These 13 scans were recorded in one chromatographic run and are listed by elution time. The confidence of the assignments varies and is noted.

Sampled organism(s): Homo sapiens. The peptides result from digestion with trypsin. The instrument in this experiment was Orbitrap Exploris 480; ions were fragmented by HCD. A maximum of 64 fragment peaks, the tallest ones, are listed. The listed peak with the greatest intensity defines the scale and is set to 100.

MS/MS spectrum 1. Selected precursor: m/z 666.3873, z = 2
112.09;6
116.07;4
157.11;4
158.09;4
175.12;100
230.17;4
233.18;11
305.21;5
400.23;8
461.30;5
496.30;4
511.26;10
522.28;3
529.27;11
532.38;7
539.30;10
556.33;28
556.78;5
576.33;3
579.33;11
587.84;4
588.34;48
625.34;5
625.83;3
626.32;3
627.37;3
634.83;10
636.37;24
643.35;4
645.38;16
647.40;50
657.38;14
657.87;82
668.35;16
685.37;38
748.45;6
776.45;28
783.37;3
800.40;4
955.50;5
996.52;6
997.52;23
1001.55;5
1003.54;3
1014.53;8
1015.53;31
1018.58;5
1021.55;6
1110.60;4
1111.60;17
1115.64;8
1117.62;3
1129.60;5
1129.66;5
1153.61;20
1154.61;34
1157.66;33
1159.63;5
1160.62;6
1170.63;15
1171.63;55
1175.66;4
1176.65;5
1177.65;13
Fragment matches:
m/z 175.12: y(1)+
m/z 556.33: y(4)+
m/z 685.37: y(5)+
m/z 800.40: y(6)+
m/z 532.38: b(2)+
m/z 647.40: b(3)+
m/z 776.45: b(4)+
m/z 1001.55: b(6)+
m/z 1157.66: b(7)+
m/z 579.33: b(7)++
m/z 157.11: y(1)-H2O+
m/z 158.09: y(1)-NH3+
m/z 539.30: y(4)-NH3+
m/z 668.35: y(5)-NH3+
m/z 783.37: y(6)-NH3+
m/z 748.45: a(4)+
m/z 1129.66: a(7)+
m/z 657.38: precursor-H2O++
m/z 657.87: precursor-NH3++
m/z 511.26: internal-EPQR
m/z 112.09: imm. R-NH3
m/z 305.21: whole tag
Candidates:
  VK[+304.2071]DEPQRR: 98%
Modifications: a TMTpro tag on K2
Cleavages seen: 5 of 7
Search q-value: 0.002

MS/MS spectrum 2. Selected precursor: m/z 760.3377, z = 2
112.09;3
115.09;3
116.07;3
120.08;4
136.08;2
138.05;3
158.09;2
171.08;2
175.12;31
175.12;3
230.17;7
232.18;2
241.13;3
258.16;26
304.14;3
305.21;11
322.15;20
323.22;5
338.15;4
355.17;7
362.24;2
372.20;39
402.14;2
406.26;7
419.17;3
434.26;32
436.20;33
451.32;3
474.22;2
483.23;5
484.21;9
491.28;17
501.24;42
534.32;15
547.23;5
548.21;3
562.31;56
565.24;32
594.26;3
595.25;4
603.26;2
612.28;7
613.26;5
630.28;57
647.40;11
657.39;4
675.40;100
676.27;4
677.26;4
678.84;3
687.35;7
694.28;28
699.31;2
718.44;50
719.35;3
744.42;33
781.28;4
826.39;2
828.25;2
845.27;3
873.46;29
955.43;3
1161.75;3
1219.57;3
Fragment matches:
m/z 175.12: y(1)+
m/z 322.15: y(2)+
m/z 436.20: y(3)+
m/z 565.24: y(4)+
m/z 694.28: y(5)+
m/z 845.27: y(6)+
m/z 434.26: b(1)+
m/z 491.28: b(2)+
m/z 562.31: b(3)+
m/z 675.40: b(4)+
m/z 826.39: b(5)+
m/z 955.43: b(6)+
m/z 158.09: y(1)-NH3+
m/z 258.16: y(2)-CH4SO+
m/z 304.14: y(2)-H2O+
m/z 372.20: y(3)-CH4SO+
m/z 419.17: y(3)-NH3+
m/z 501.24: y(4)-CH4SO+
m/z 547.23: y(4)-H2O+
m/z 548.21: y(4)-NH3+
m/z 630.28: y(5)-CH4SO+
m/z 676.27: y(5)-H2O+
m/z 677.26: y(5)-NH3+
m/z 781.28: y(6)-CH4SO+
m/z 828.25: y(6)-NH3+
m/z 657.39: b(4)-H2O+
m/z 406.26: a(1)+
m/z 534.32: a(3)+
m/z 647.40: a(4)+
m/z 112.09: imm. R-NH3
m/z 305.21: whole tag
Candidates:
  [+304.2071]-EGALC[+47.9847]EENM[+15.9949]R: 90%
Modifications: a TMTpro tag on the N-terminus, trioxidation on C5 and oxidation on M9
Cleavages seen: 9 of 9
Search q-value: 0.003

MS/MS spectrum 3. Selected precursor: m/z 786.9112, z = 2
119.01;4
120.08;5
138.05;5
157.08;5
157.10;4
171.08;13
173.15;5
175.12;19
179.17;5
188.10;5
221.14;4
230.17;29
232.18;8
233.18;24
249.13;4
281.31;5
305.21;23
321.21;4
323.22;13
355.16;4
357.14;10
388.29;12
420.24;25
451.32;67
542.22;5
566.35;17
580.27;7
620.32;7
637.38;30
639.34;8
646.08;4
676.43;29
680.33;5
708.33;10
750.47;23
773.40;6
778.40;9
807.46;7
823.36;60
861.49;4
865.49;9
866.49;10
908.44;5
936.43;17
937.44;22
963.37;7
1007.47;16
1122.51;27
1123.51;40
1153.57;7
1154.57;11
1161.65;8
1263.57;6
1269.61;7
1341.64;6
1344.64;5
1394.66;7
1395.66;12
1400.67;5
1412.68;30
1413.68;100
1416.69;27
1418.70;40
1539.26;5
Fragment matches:
m/z 451.32: y(1)+
m/z 566.35: y(2)+
m/z 637.38: y(3)+
m/z 750.47: y(4)+
m/z 865.49: y(5)+
m/z 1153.57: y(7)+
m/z 420.24: b(1)+
m/z 580.27: b(2)+
m/z 708.33: b(3)+
m/z 823.36: b(4)+
m/z 936.43: b(5)+
m/z 1007.47: b(6)+
m/z 1122.51: b(7)+
m/z 680.33: a(3)+
m/z 908.44: a(5)+
m/z 778.40: precursor-NH3++
m/z 305.21: whole tag
m/z 866.49: y(5)+ isotope
Candidates:
  [+304.2071]-DC[+57.0215]QDIAN[+0.9840]K[+304.2071]: 99%
Modifications: a TMTpro tag on the N-terminus, carbamidomethylation on C2, deamidation on N7 and a TMTpro tag on K8
Cleavages seen: 7 of 7
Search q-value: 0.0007

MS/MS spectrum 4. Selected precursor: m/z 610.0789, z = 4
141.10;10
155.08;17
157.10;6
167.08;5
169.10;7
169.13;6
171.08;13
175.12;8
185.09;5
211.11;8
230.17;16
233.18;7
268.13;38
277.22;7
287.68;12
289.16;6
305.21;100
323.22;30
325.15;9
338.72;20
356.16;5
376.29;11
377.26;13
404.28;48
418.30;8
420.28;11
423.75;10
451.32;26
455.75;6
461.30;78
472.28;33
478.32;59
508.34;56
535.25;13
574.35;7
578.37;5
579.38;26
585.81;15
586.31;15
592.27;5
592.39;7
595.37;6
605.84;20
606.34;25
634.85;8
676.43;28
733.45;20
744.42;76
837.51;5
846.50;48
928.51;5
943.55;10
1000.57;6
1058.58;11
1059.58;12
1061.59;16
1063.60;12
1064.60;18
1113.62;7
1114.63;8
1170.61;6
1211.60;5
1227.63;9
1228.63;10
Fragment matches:
m/z 451.32: y(1)+
m/z 508.34: y(2)+
m/z 579.38: y(3)+
m/z 676.43: y(4)+
m/z 338.72: y(4)++
m/z 733.45: y(5)+
m/z 846.50: y(6)+
m/z 423.75: y(6)++
m/z 943.55: y(7)+
m/z 472.28: y(7)++
m/z 1000.57: y(8)+
m/z 1113.62: y(9)+
m/z 605.84: y(10)++
m/z 404.28: b(1)+
m/z 461.30: b(2)+
m/z 574.35: b(3)+
m/z 744.42: b(5)+
m/z 928.51: b(7)+
m/z 1170.61: b(10)+
m/z 1227.63: b(11)+
m/z 376.29: a(1)+
m/z 141.10: internal-PA-CO
m/z 155.08: internal-GP
m/z 157.10: internal-PS-CO
m/z 167.08: internal-PS-H2O
m/z 169.10: internal-PA
m/z 171.08: internal-GP[+15.9949]
m/z 185.09: internal-PS
m/z 211.11: internal-PP[+15.9949]
m/z 268.13: internal-P[+15.9949]GP
m/z 325.15: internal-GPP[+15.9949]G
m/z 356.16: internal-PSGN
m/z 535.25: internal-PP[+15.9949]GPP[+15.9949]G
m/z 305.21: whole tag
m/z 606.34: y(10)++ isotope
m/z 1114.63: y(9)+ isotope
m/z 1228.63: b(11)+ isotope
Candidates:
  [+304.2071]-VGP[+15.9949]P[+15.9949]GPSGNAGPP[+15.9949]GPP[+15.9949]GPAGK[+304.2071]: 75%

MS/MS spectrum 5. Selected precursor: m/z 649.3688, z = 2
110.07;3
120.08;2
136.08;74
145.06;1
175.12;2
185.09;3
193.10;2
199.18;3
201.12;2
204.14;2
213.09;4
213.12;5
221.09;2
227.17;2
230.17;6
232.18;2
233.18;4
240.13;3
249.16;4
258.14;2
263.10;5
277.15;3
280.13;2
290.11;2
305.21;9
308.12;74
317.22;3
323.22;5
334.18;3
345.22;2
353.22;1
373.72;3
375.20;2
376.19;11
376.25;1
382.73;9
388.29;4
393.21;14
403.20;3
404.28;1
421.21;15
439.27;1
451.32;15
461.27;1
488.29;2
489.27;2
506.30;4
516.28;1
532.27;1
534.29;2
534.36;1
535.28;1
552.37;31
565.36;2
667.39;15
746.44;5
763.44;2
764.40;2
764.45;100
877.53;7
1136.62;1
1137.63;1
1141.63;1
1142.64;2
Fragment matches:
m/z 451.32: y(1)+
m/z 552.37: y(2)+
m/z 667.39: y(3)+
m/z 764.45: y(4)+
m/z 382.73: y(4)++
m/z 877.53: y(5)+
m/z 439.27: y(5)++
m/z 145.06: b(2)+
m/z 308.12: b(3)+
m/z 421.21: b(4)+
m/z 534.29: b(5)+
m/z 534.36: y(2)-H2O+
m/z 746.44: y(4)-H2O+
m/z 373.72: y(4)-H2O++
m/z 290.11: b(3)-H2O+
m/z 403.20: b(4)-H2O+
m/z 516.28: b(5)-H2O+
m/z 280.13: a(3)+
m/z 393.21: a(4)+
m/z 506.30: a(5)+
m/z 185.09: internal-PD-CO
m/z 193.10: internal-GY-CO
m/z 199.18: internal-LL-CO
m/z 213.09: internal-PD
m/z 221.09: internal-GY
m/z 227.17: internal-LL
m/z 249.16: internal-YL-CO
m/z 277.15: internal-YL
m/z 334.18: internal-GYL
m/z 136.08: imm. Y
m/z 305.21: whole tag
Candidates:
  SGYLLPDTK[+304.2071]: 99%
Modifications: a TMTpro tag on K9
Cleavages seen: 7 of 8
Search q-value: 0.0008

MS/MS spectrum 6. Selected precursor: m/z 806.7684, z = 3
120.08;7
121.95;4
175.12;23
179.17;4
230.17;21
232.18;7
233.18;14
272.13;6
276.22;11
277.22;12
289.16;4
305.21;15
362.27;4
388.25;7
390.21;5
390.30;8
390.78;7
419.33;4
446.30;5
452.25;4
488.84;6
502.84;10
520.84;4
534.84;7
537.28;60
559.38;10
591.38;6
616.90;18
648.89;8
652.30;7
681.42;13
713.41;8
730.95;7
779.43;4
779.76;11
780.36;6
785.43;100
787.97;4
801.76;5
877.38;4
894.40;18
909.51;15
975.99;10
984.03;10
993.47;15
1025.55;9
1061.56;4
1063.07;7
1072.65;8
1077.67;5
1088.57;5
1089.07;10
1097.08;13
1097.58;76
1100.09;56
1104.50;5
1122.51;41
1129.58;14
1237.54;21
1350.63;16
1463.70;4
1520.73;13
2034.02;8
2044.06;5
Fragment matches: no ion series assigned
Candidates: unassigned

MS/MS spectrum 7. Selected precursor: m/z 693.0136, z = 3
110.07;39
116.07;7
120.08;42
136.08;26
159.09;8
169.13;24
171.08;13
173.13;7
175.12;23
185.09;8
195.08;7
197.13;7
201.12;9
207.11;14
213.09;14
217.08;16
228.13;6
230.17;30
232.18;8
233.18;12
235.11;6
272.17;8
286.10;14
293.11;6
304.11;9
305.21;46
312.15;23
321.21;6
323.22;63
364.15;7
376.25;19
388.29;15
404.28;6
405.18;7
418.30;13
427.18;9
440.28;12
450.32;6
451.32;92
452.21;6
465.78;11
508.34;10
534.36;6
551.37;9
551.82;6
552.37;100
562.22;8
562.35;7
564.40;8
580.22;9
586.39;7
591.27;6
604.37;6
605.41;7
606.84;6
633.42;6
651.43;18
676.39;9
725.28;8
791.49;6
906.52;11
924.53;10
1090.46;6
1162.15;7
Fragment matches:
m/z 451.32: y(1)+
m/z 552.37: y(2)+
m/z 651.43: y(3)+
m/z 924.53: y(6)+
m/z 217.08: b(2)+
m/z 304.11: b(3)+
m/z 580.22: b(5)+
m/z 534.36: y(2)-H2O+
m/z 633.42: y(3)-H2O+
m/z 791.49: y(5)-H2O+
m/z 906.52: y(6)-H2O+
m/z 551.82: y(8)-H2O++
m/z 286.10: b(3)-H2O+
m/z 562.22: b(5)-H2O+
m/z 725.28: b(6)-H2O+
m/z 312.15: internal-VDP
m/z 364.15: internal-SFE
m/z 427.18: internal-DPVD
m/z 120.08: imm. F
m/z 136.08: imm. Y
m/z 305.21: whole tag
Candidates:
  TDSFEYVDPVDGTVTK[+304.2071]: 90%
Modifications: a TMTpro tag on K16
Cleavages seen: 7 of 15
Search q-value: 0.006

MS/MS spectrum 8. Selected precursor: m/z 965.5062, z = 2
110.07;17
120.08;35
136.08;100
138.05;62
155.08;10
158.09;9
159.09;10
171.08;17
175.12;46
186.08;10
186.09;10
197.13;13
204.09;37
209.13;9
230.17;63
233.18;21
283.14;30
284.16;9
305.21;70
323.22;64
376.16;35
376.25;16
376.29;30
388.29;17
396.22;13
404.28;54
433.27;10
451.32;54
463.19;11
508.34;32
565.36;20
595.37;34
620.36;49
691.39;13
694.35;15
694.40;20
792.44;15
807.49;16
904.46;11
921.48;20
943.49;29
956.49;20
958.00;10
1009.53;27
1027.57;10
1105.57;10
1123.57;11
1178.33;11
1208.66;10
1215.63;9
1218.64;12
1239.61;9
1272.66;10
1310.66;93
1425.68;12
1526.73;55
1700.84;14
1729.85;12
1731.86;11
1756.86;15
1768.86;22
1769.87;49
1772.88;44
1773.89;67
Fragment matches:
m/z 175.12: y(1)+
m/z 694.35: y(5)+
m/z 1009.53: y(8)+
m/z 1239.61: y(10)+
m/z 1310.66: y(11)+
m/z 1425.68: y(12)+
m/z 1526.73: y(13)+
m/z 404.28: b(1)+
m/z 620.36: b(3)+
m/z 691.39: b(4)+
m/z 792.44: b(5)+
m/z 921.48: b(6)+
m/z 1123.57: b(8)+
m/z 158.09: y(1)-NH3+
m/z 376.16: y(2)-NH3+
m/z 463.19: y(3)-NH3+
m/z 1105.57: b(8)-H2O+
m/z 1218.64: b(9)-H2O+
m/z 376.29: a(1)+
m/z 956.49: precursor-H2O++
m/z 159.09: imm. W
m/z 305.21: whole tag
Candidates:
  [+304.2071]-VTDATETTITISW[+31.9898]R: 90%
Modifications: a TMTpro tag on the N-terminus and dioxidation on W13
Cleavages seen: 9 of 13
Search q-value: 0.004

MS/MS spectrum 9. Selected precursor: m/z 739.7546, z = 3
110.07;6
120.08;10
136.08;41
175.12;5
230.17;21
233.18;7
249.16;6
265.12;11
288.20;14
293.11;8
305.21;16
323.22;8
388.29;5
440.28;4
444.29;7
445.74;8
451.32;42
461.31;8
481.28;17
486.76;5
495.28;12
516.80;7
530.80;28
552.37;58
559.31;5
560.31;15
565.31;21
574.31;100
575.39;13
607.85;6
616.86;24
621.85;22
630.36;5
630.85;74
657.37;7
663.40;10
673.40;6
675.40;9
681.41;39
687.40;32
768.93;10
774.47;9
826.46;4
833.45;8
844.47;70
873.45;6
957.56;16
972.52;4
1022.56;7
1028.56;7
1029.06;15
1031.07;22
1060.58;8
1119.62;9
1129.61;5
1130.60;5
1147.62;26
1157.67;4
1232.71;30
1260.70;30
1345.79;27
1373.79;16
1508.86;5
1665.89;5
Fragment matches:
m/z 451.32: y(1)+
m/z 552.37: y(2)+
m/z 681.41: y(3)+
m/z 844.47: y(4)+
m/z 957.56: y(5)+
m/z 1157.67: y(7)+
m/z 481.28: y(10)+++
m/z 461.31: b(1)+
m/z 445.74: b(4)++
m/z 495.28: b(5)++
m/z 1060.58: b(6)+
m/z 530.80: b(6)++
m/z 1147.62: b(7)+
m/z 574.31: b(7)++
m/z 1260.70: b(8)+
m/z 630.85: b(8)++
m/z 1373.79: b(9)+
m/z 687.40: b(9)++
m/z 768.93: b(10)++
m/z 1665.89: b(11)+
m/z 833.45: b(11)++
m/z 663.40: y(3)-H2O+
m/z 826.46: y(4)-H2O+
m/z 873.45: b(4)-NH3+
m/z 972.52: b(5)-NH3+
m/z 486.76: b(5)-NH3++
m/z 1129.61: b(7)-H2O+
m/z 1130.60: b(7)-NH3+
m/z 565.31: b(7)-H2O++
m/z 621.85: b(8)-H2O++
m/z 1119.62: a(7)+
m/z 1232.71: a(8)+
m/z 1345.79: a(9)+
m/z 265.12: internal-YE-CO
m/z 293.11: internal-YE
m/z 136.08: imm. Y
m/z 305.21: whole tag
Candidates:
  [+304.2071]-RPW[+31.9898]NVASLIYETK[+304.2071]: 85%
Modifications: a TMTpro tag on the N-terminus, dioxidation on W3 and a TMTpro tag on K13
Cleavages seen: 11 of 12
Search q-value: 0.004

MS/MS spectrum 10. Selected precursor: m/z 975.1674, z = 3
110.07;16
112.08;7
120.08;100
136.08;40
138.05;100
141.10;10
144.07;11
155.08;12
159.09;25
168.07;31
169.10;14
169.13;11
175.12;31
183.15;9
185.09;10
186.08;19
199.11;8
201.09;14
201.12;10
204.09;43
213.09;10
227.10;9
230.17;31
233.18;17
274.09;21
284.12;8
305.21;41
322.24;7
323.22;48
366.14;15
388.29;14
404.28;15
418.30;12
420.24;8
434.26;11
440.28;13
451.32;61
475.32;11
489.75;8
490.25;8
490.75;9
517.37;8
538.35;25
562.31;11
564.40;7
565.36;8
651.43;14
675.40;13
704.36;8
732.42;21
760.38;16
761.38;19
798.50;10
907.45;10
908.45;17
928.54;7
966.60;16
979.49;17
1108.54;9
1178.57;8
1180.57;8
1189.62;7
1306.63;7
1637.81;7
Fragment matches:
m/z 451.32: y(1)+
m/z 538.35: y(2)+
m/z 651.43: y(3)+
m/z 798.50: y(4)+
m/z 966.60: y(6)+
m/z 434.26: b(1)+
m/z 760.38: b(3)+
m/z 907.45: b(4)+
m/z 1178.57: b(7)+
m/z 1306.63: b(8)+
m/z 284.12: internal-DPA
m/z 120.08: imm. F
m/z 136.08: imm. Y
m/z 305.21: whole tag
m/z 761.38: b(3)+ isotope
m/z 908.45: b(4)+ isotope
Candidates:
  [+304.2071]-EYYFAEAQIADFSDPAFISK[+304.2071] isolated at M+3: 99%
Modifications: a TMTpro tag on the N-terminus and a TMTpro tag on K20
Cleavages seen: 10 of 19

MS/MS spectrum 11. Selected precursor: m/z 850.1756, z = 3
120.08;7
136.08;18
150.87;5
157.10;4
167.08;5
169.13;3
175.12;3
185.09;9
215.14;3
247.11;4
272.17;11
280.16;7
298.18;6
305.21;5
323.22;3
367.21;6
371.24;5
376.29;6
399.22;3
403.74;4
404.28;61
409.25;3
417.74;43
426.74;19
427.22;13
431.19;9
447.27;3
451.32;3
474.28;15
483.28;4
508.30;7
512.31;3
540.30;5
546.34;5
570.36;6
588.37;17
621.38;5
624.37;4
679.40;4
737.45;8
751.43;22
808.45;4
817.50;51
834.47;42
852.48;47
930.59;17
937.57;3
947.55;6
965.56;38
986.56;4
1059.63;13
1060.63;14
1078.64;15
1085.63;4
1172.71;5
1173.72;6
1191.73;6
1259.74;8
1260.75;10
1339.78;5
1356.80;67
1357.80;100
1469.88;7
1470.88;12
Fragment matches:
m/z 175.12: y(1)+
m/z 272.17: y(2)+
m/z 371.24: y(3)+
m/z 508.30: y(4)+
m/z 621.38: y(5)+
m/z 817.50: y(7)+
m/z 409.25: y(7)++
m/z 930.59: y(8)+
m/z 1059.63: y(9)+
m/z 1172.71: y(10)+
m/z 1259.74: y(11)+
m/z 1356.80: y(12)+
m/z 1469.88: y(13)+
m/z 404.28: b(1)+
m/z 588.37: b(3)+
m/z 751.43: b(4)+
m/z 852.48: b(5)+
m/z 965.56: b(6)+
m/z 1078.64: b(7)+
m/z 1191.73: b(8)+
m/z 570.36: b(3)-H2O+
m/z 834.47: b(5)-H2O+
m/z 947.55: b(6)-H2O+
m/z 1060.63: b(7)-H2O+
m/z 1173.72: b(8)-H2O+
m/z 1357.80: b(10)-H2O+
m/z 1470.88: b(11)-H2O+
m/z 376.29: a(1)+
m/z 937.57: a(6)+
m/z 157.10: internal-PS-CO
m/z 167.08: internal-PS-H2O
m/z 185.09: internal-PS
m/z 215.14: internal-TL
m/z 280.16: internal-LPS-H2O
m/z 298.18: internal-LPS
m/z 427.22: internal-PSLE
m/z 447.27: internal-PVLH
m/z 540.30: internal-PSLEL
m/z 546.34: internal-PVLHV
m/z 136.08: imm. Y
m/z 305.21: whole tag
m/z 1260.75: y(11)+ isotope
Candidates:
  [+304.2071]-VPSYTLILPSLELPVLHVPR isolated at M+1: 99%
Modifications: a TMTpro tag on the N-terminus
Cleavages seen: 17 of 19
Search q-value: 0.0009

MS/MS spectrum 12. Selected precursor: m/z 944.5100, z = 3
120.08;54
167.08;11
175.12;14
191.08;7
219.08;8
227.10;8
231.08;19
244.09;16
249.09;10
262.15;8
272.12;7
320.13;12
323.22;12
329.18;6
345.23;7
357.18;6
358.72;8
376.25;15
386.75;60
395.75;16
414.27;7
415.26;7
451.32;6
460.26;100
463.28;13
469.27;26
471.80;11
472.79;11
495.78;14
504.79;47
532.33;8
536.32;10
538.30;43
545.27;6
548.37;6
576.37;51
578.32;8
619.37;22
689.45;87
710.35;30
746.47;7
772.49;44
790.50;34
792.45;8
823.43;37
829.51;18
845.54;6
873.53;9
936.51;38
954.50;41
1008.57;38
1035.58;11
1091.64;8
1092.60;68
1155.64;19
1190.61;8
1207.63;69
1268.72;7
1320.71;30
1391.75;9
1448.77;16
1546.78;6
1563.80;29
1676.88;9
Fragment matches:
m/z 175.12: y(1)+
m/z 262.15: y(2)+
m/z 538.30: y(4)+
m/z 710.35: y(6)+
m/z 823.43: y(7)+
m/z 936.51: y(8)+
m/z 1035.58: y(9)+
m/z 1092.60: y(10)+
m/z 1207.63: y(11)+
m/z 1320.71: y(12)+
m/z 1391.75: y(13)+
m/z 1448.77: y(14)+
m/z 1563.80: y(15)+
m/z 1676.88: y(16)+
m/z 376.25: b(1)+
m/z 463.28: b(2)+
m/z 576.37: b(3)+
m/z 689.45: b(4)+
m/z 790.50: b(5)+
m/z 1008.57: b(7)+
m/z 1155.64: b(8)+
m/z 1268.72: b(9)+
m/z 1190.61: y(11)-NH3+
m/z 1546.78: y(15)-NH3+
m/z 772.49: b(5)-H2O+
m/z 873.53: b(6)-CH4SO+
m/z 1091.64: b(8)-CH4SO+
m/z 548.37: a(3)+
m/z 191.08: internal-M[+15.9949]A-CO
m/z 219.08: internal-M[+15.9949]A
m/z 231.08: internal-TM[+15.9949]-H2O
m/z 244.09: internal-N[+0.9840]GA
m/z 249.09: internal-TM[+15.9949]
m/z 272.12: internal-DGV
m/z 320.13: internal-TM[+15.9949]A
m/z 357.18: internal-LN[+0.9840]GA
m/z 415.26: internal-SLLT
m/z 120.08: imm. F
Candidates:
  [+304.2071]-ASLLTM[+15.9949]AFLN[+0.9840]GALDGVILGDYLSR: 90%
Modifications: a TMTpro tag on the N-terminus, oxidation on M6 and deamidation on N10
Cleavages seen: 20 of 23

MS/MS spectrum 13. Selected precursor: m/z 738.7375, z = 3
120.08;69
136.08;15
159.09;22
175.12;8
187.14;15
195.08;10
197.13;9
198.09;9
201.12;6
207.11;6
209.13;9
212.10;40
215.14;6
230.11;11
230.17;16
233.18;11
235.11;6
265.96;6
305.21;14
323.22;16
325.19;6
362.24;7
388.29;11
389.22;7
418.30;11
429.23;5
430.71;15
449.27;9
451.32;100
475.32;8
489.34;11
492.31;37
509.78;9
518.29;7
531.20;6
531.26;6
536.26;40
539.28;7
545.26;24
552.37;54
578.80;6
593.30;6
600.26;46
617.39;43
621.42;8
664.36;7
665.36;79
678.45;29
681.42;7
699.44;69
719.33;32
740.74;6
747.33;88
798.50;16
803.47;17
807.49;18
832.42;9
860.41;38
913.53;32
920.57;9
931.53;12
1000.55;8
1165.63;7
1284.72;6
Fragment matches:
m/z 451.32: y(1)+
m/z 552.37: y(2)+
m/z 699.44: y(3)+
m/z 798.50: y(4)+
m/z 913.53: y(5)+
m/z 362.24: b(1)+
m/z 449.27: b(2)+
m/z 600.26: b(3)+
m/z 747.33: b(4)+
m/z 860.41: b(5)+
m/z 681.42: y(3)-H2O+
m/z 719.33: a(4)+
m/z 832.42: a(5)+
m/z 187.14: internal-TL-CO
m/z 197.13: internal-TL-H2O
m/z 212.10: internal-QT-H2O
m/z 215.14: internal-TL
m/z 230.11: internal-QT
m/z 389.22: internal-FIQ
m/z 429.23: internal-TLVD
m/z 120.08: imm. F
m/z 305.21: whole tag
Candidates:
  [+304.2071]-GSC[+47.9847]FIQTLVDVFTK[+304.2071]: 90%
Modifications: a TMTpro tag on the N-terminus, trioxidation on C3 and a TMTpro tag on K14
Cleavages seen: 10 of 13
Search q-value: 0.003